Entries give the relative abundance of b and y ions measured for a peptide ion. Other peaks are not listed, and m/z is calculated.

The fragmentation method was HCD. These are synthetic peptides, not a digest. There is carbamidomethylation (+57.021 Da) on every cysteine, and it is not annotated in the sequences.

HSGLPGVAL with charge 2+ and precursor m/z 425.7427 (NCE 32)
132.1019 66 y1
203.1390 59 y2
225.0982 22 b2
246.6319 4 b5++
275.1426 4 b6++
282.1197 14 b3
395.2037 75 b4
456.2816 2 y5
492.2565 2 b5
549.2780 100 b6
648.3464 53 b7
719.3835 14 b8

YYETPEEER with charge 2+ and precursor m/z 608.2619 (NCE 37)
175.1190 33 y1
304.1616 32 y2
327.1339 29 b2
330.1534 18 y5++
380.6772 1 y6++
433.2041 19 y3
456.1765 6 b3
557.2242 1 b4
562.2467 10 y4
659.2995 100 y5
760.3472 49 y6
889.3898 88 y7
1052.4531 23 y8

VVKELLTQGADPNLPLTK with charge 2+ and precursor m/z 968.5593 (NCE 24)
147.1128 1 y1
248.1605 1 y2
327.2391 1 b3
456.2816 2 b4
458.2973 11 y4
569.3657 3 b5
571.3813 1 y5
682.4498 5 b6
782.4771 12 y7
783.4974 6 b7
844.9827 1 b16++
869.4909 4 y16++
895.5065 1 b17++
897.5040 3 y8
911.5560 4 b8
968.5775 100 b9
1025.5626 8 y10
1039.6146 1 b10
1153.6212 3 y11
1154.6416 9 b11
1254.6688 6 y12
1365.7373 1 b13
1367.7529 2 y13
1478.8213 4 b14
1480.8369 1 y14
1609.8795 1 y15
1688.9581 1 b16

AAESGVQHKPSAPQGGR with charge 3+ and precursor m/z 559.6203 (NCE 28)
143.0815 39 b2
272.1241 12 b3
359.1561 6 b4
385.2012 17 y8++
449.2487 9 y9++
514.2732 14 y5
517.7781 19 y10++
631.3416 5 y12++
659.8524 29 y13++
703.3684 85 y14++
767.8896 100 y15++
769.3951 49 y8
803.4083 11 y16++

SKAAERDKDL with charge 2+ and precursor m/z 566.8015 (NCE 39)
132.1019 2 y1
216.1343 17 b2
244.1292 2 b5++
287.1714 8 b3
375.2238 4 y3
443.7407 2 b8++
501.2542 3 b9++
523.2855 4 y9++
646.3519 5 y5
758.3792 5 b7
775.3945 12 y6
846.4316 30 y7
917.4687 100 y8

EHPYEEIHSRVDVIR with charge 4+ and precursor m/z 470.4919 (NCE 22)
267.1088 18 b2
327.8578 4 y8+++
365.5525 7 y9+++
387.2714 1 y3
408.5667 1 y10+++
422.7536 3 y7++
491.2831 8 y8++
498.2320 1 b12+++
505.9353 2 y12+++
538.2863 100 y13+++
547.8251 1 y9++
612.3464 2 y10++
676.8677 5 y11++
758.3994 4 y12++
785.3101 3 b6

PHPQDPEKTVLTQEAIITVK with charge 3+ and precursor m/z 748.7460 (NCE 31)
147.1128 11 y1
235.1190 100 b2
246.1812 3 y2
347.2289 16 y3
460.3130 10 y4
515.7513 3 b9++
575.2573 14 b5
621.8275 3 b11++
644.4341 3 y6
773.4767 7 y7
801.3526 4 b7
835.4904 10 y15++
836.4205 8 b15++
893.0038 6 y16++
901.5353 7 y8
1002.5830 14 y9
1005.5595 48 y18++
1115.6670 15 y10
1214.7355 6 y11

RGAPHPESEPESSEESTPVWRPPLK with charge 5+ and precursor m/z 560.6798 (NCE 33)
147.1128 26 y1
204.1394 4 y5+++
260.1429 8 b5++
260.1969 3 y2
285.1670 5 b3
373.1906 33 b7++
382.2197 6 b4
398.7451 3 y6++
416.7067 21 b8++
454.3024 20 y4
481.2279 100 b9++
496.8056 60 y8++
519.2786 79 b5
529.7543 22 b10++
547.3295 9 y9++
590.8455 8 y10++
594.2756 30 b11++
610.4035 17 y5
637.7916 3 b12++
655.3668 9 y11++
719.8881 6 y12++
745.3740 6 b7
796.4828 40 y6
895.5512 12 y7
961.4486 18 b9
992.6040 58 y8

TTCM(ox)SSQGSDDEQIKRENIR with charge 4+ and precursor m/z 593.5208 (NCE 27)
175.1190 2 y1
203.1026 11 b2
434.2371 8 y10+++
472.5794 3 y11+++
501.5901 8 y12+++
510.1687 2 b4
520.5972 14 y13+++
528.8173 3 y8++
592.2941 2 y15+++
597.2007 5 b5
650.8521 18 y10++
670.3166 7 y17+++
708.3655 30 y11++
723.6602 26 y18+++
751.8815 30 y12++
780.3923 100 y13++
844.4215 17 y14++
887.9376 3 y15++
931.4536 8 y16++

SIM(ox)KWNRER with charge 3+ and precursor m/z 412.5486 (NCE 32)
175.1190 55 y1
201.1234 24 b2
287.6564 7 y4++
304.1616 8 y2
348.1588 2 b3
380.6961 53 y5++
444.7436 100 y6++
518.2613 75 y7++
574.3056 5 y4
574.8033 5 y8++
760.3849 11 y5

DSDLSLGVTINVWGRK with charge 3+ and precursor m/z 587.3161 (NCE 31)
147.1128 36 y1
203.0663 27 b2
318.0932 55 b3
487.2825 29 y8++
546.3147 32 y4
565.3275 64 y10++
621.8695 60 y11++
665.3855 100 y12++
721.9276 41 y13++
759.4260 43 y6
779.4410 33 y14++
872.5101 35 y7
973.5578 69 y8
1129.6477 17 y10

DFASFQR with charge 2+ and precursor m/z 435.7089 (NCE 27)
175.1190 24 y1
263.1026 30 b2
303.1775 8 y2
450.2459 15 y3
537.2780 49 y4
608.3151 100 y5

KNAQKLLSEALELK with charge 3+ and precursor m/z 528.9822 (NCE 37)
147.1128 72 y1
251.6654 1 y4++
260.1969 100 y2
285.6715 2 b5++
342.2136 20 b6++
389.2395 35 y3
395.2213 1 y7++
398.7556 6 b7++
442.2408 21 b4
451.7633 1 y8++
502.3235 28 y4
506.7929 4 b9++
542.3115 13 b10++
570.3358 46 b5
572.3528 10 y10++
573.3607 49 y5
598.8535 3 b11++
663.3748 3 b12++
671.9006 3 y12++
683.4199 20 b6
702.4033 28 y6
719.9169 1 b13++
728.9221 8 y13++
789.4352 93 y7
796.5040 6 b7
883.5359 3 b8
902.5193 51 y8
1012.5786 2 b9
1015.6034 19 y9
1083.6157 5 b10
1143.6984 9 y10
1196.6997 2 b11
1271.7570 1 y11
1325.7423 2 b12

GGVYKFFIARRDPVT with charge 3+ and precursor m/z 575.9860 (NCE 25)
115.0502 2 b2
120.0655 6 y1
214.1186 19 b3
316.1867 23 y3
377.1819 4 b4
505.2769 25 b5
537.8063 9 y9++
570.3217 21 b10++
611.3406 54 y10++
675.3881 63 y11++
705.8857 71 b12++
756.9197 100 y12++
803.9463 3 b14++
806.4539 5 y13++
834.9647 2 y14++